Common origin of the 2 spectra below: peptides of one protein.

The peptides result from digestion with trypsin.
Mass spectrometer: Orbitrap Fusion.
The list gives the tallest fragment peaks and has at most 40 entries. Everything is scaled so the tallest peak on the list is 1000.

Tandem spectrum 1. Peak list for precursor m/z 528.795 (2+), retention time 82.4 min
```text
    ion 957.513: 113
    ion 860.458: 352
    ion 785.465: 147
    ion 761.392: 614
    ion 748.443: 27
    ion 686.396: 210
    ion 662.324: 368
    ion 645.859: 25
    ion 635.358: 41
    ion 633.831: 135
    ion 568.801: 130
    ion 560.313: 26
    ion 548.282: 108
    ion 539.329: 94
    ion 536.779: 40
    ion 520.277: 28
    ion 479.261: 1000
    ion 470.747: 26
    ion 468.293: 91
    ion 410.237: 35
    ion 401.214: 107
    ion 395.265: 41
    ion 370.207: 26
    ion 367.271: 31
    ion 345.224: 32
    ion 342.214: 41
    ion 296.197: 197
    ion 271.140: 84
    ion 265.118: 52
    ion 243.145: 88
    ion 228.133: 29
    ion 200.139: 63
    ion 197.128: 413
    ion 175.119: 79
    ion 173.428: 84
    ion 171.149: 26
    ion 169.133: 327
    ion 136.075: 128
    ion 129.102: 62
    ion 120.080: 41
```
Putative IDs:
1. VPVVNFPER, 0.99
Matched peaks:
```text
    ion 957.513: 113 <y(8)>
    ion 860.458: 352 <y(7)>
    ion 785.465: 147 <unknown>
    ion 761.392: 614 <y(6)>
    ion 748.443: 27 <unknown>
    ion 686.396: 210 <unknown>
    ion 662.324: 368 <y(5)>
    ion 645.859: 25 <unknown>
    ion 635.358: 41 <unknown>
    ion 633.831: 135 <unknown>
    ion 568.801: 130 <unknown>
    ion 560.313: 26 <unknown>
    ion 548.282: 108 <y(4)>
    ion 539.329: 94 <unknown>
    ion 536.779: 40 <unknown>
    ion 520.277: 28 <parent-NH3(2+)>
    ion 479.261: 1000 <y(8)(2+)>
    ion 470.747: 26 <y(8)-NH3(2+)>
    ion 468.293: 91 <unknown>
    ion 410.237: 35 <int. PVVN>
    ion 401.214: 107 <y(3)>
    ion 395.265: 41 <b(4)>
    ion 370.207: 26 <unknown>
    ion 367.271: 31 <a(4)>
    ion 345.224: 32 <unknown>
    ion 342.214: 41 <unknown>
    ion 296.197: 197 <b(3)>
    ion 271.140: 84 <unknown>
    ion 265.118: 52 <unknown>
    ion 243.145: 88 <unknown>
    ion 228.133: 29 <unknown>
    ion 200.139: 63 <unknown>
    ion 197.128: 413 <b(2)>
    ion 175.119: 79 <y(1)>
    ion 173.428: 84 <unknown>
    ion 171.149: 26 <unknown>
    ion 169.133: 327 <a(2)>
    ion 136.075: 128 <unknown>
    ion 129.102: 62 <unknown>
    ion 120.080: 41 <imm. F>
```
Probably mixed in: GGGVVFAPVPR [z=2] - 271.140 = b(4), 370.207 = b(5), 468.293 = y(4), 539.329 = y(5), 686.396 = y(6), 785.465 = y(7)

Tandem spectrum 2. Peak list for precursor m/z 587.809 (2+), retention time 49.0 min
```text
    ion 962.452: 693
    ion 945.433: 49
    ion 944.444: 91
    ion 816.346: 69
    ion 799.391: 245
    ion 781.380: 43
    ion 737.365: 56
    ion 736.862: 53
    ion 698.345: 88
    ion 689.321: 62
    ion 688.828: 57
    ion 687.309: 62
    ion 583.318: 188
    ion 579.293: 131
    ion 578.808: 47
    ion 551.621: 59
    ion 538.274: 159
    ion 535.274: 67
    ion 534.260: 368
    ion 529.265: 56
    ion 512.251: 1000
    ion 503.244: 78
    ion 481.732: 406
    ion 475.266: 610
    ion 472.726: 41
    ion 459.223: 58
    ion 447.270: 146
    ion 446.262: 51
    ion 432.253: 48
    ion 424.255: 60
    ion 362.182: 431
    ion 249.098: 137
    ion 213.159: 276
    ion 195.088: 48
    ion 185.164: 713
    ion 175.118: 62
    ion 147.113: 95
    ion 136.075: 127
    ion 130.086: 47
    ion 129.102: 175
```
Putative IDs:
1. VIYTDHGIEK, 0.99
Matched peaks:
```text
    ion 962.452: 693 <y(8)>
    ion 945.433: 49 <y(8)-NH3>
    ion 944.444: 91 <y(8)-H2O>
    ion 816.346: 69 <unknown>
    ion 799.391: 245 <y(7)>
    ion 781.380: 43 <y(7)-H2O>
    ion 737.365: 56 <unknown>
    ion 736.862: 53 <unknown>
    ion 698.345: 88 <y(6)>
    ion 689.321: 62 <unknown>
    ion 688.828: 57 <unknown>
    ion 687.309: 62 <unknown>
    ion 583.318: 188 <y(5)>
    ion 579.293: 131 <parent-NH3(2+)>
    ion 578.808: 47 <parent-H2O(2+)>
    ion 551.621: 59 <unknown>
    ion 538.274: 159 <y(9)(2+)>
    ion 535.274: 67 <unknown>
    ion 534.260: 368 <unknown>
    ion 529.265: 56 <y(9)-H2O(2+)>
    ion 512.251: 1000 <unknown>
    ion 503.244: 78 <unknown>
    ion 481.732: 406 <y(8)(2+)>
    ion 475.266: 610 <unknown>
    ion 472.726: 41 <y(8)-H2O(2+)>
    ion 459.223: 58 <unknown>
    ion 447.270: 146 <unknown>
    ion 446.262: 51 <y(4)>
    ion 432.253: 48 <unknown>
    ion 424.255: 60 <unknown>
    ion 362.182: 431 <unknown>
    ion 249.098: 137 <unknown>
    ion 213.159: 276 <b(2)>
    ion 195.088: 48 <int. HG>
    ion 185.164: 713 <a(2)>
    ion 175.118: 62 <unknown>
    ion 147.113: 95 <y(1)>
    ion 136.075: 127 <imm. Y>
    ion 130.086: 47 <y(1)-NH3>
    ion 129.102: 175 <y(1)-H2O>
```

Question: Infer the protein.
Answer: 2-isopropylmalate synthase (leuA, C0CU78, [Clostridium] asparagiforme).

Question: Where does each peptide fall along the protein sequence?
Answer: VPVVNFPER (15-23), VIYTDHGIEK (467-476).

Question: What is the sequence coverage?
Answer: Sequence coverage: 19/560 residues, 3%.